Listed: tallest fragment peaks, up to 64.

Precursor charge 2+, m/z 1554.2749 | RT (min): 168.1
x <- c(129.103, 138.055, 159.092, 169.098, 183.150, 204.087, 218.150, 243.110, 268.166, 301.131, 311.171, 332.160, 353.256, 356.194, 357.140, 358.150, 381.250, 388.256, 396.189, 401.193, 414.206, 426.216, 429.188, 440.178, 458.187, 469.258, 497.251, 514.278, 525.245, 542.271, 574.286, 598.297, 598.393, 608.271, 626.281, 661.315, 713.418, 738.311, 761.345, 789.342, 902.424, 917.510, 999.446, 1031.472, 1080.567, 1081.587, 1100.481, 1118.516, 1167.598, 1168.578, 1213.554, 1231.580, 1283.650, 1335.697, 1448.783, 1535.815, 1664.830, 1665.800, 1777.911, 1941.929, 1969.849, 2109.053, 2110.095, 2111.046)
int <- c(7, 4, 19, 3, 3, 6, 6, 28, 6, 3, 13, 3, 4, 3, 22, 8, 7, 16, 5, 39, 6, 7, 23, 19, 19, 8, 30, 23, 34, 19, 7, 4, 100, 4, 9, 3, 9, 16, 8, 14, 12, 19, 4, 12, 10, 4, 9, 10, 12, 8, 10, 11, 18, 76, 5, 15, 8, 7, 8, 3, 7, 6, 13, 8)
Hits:
* AGNWLPGSDTPAYLESLPASYGFDPLGLAK [0.99]
Formula: C144H211N33O44
Monoisotopic mass: 3106.5288 Da
Precursor mass error: +2.1 ppm
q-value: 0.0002
Order not fixed by the main ion series: A1-N3, P6-T10, P11-Y13, P18-A19, G22-F23, P25-L26, G27-L28, A29-K30
Interpreted peaks:
- 129.103: y1-18
- 159.092: imm W
- 169.098: int. PA
- 218.150: y2
- 243.110: b3
- 268.166: int. LPG
- 301.131: int. NW
- 332.160: int. PAY
- 357.140: int. PGSD
- 358.150: int. GNW
- 381.250: int. PLGL
- 388.256: y4
- 401.193: a4
- 429.188: b4
- 458.187: int. PGSDT
- 514.278: a5
- 525.245: b5-17
- 542.271: b5
- 574.286: int. PAYLE
- 598.393: y6
- 661.315: int. PAYLES
- 713.418: y7
- 917.510: y9
- 999.446: b10
- 1080.567: y10
- 1167.598: y11
- 1283.650: y25^2
- 1335.697: y13
- 1448.783: y14
- 1535.815: y15
- 1664.830: y16
- 1777.911: y17

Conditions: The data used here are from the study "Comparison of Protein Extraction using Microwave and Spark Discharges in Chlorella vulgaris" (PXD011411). The sample was obtained from Chlorella vulgaris. Sample details: material: whole cells; treatment: spark discharge; extract: pellet; time: directly processed. For digestion, trypsin was used. Recorded with HCD fragmentation (instrument: Q Exactive).